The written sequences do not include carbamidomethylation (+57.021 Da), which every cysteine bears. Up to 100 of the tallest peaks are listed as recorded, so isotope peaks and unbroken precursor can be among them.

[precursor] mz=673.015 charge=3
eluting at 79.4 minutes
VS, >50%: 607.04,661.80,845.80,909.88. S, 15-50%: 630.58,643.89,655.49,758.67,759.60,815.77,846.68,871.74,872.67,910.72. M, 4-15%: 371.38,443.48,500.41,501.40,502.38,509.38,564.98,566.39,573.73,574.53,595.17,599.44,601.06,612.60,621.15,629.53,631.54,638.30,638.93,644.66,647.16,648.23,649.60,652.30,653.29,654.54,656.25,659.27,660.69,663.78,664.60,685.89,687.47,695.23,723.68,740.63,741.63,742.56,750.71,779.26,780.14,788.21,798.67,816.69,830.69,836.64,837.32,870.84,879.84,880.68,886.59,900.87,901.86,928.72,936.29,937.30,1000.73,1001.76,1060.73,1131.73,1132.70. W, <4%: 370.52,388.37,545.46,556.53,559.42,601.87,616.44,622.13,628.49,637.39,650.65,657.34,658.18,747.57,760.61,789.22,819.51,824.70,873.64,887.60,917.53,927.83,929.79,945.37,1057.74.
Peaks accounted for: no assignments
ID: none found
Neutral mass: 2016.023 Da

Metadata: The sample material stems from Homo sapiens. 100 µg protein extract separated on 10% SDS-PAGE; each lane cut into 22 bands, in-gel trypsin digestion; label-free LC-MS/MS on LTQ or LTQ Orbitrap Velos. Digestion of the proteins employed trypsin. Tandem mass spectra were obtained by CID. Fragment m/z values are accurate only to about 0.5.